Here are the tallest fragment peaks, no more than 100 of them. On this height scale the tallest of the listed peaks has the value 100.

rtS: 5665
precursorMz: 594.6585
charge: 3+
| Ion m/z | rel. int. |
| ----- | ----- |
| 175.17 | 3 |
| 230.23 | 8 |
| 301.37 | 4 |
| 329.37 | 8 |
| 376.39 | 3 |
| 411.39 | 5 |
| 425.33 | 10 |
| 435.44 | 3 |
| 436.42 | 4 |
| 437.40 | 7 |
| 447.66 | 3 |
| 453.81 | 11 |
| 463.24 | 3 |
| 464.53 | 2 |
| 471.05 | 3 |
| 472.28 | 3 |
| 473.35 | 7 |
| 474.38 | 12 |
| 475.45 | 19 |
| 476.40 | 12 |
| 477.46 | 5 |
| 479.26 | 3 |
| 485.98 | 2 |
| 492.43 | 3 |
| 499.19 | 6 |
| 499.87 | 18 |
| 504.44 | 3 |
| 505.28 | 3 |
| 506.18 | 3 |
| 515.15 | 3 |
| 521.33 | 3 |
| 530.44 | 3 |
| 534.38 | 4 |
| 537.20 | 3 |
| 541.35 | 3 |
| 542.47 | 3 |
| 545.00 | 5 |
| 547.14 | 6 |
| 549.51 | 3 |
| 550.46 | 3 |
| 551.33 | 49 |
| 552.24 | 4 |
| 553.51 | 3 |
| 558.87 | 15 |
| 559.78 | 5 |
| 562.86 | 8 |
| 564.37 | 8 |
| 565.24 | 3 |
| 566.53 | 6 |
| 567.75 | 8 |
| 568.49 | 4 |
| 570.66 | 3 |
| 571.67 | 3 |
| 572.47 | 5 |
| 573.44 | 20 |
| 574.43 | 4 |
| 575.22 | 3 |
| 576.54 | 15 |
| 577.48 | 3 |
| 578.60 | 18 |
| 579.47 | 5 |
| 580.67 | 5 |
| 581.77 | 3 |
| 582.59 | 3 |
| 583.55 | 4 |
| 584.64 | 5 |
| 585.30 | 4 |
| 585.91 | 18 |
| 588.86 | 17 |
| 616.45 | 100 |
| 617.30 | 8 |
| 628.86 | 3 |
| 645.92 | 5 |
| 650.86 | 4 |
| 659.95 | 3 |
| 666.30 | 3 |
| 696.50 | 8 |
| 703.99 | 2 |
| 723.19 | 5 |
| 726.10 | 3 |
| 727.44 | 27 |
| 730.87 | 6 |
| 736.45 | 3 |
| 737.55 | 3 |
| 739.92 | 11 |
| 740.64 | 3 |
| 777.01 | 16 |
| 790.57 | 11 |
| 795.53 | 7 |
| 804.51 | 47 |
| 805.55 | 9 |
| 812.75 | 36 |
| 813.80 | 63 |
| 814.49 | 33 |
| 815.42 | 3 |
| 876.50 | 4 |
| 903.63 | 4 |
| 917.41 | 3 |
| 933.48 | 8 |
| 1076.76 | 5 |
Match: [TMT6plex]-VYK[TMT6plex]GPLDC[Carbamidomethyl]SER, 0.99
Elemental formula: C72[13C]8H130N18[15N]2O23S | Calculated mass: 1780.9548 Da | Protein match: Cation-independent mannose-6-phosphate receptor (Igf2r, Q07113) | Species: Mus musculus | Order not fixed by the main ion series: P5-L6, C8-S9
Assignments: 175.17 is y1, 329.37 is b1, 453.81 is b4++, 474.38 is b2-H2O, 492.43 is b2, 551.33 is y4, 552.24 is y4 iso1, 558.87 is b6++, 588.86 is parent-H2O+++, 616.45 is b7++, 666.30 is y5, 727.44 is y10++, 739.92 is b9++, 804.51 is b10++, 876.50 is y7, 933.48 is y8

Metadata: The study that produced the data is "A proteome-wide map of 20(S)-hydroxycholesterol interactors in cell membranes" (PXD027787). Taxonomy: Mus musculus. Sample details: strain: NIH3T3; material: cell lysate; extract: biotinylated 20(S)-hydroxycholesterol probe pulldown; method: TMT10plex labelling, real-time search. Proteins were proteolysed with trypsin. Note that fragmentation was by CID. Fragment m/z values are accurate only to about 0.5.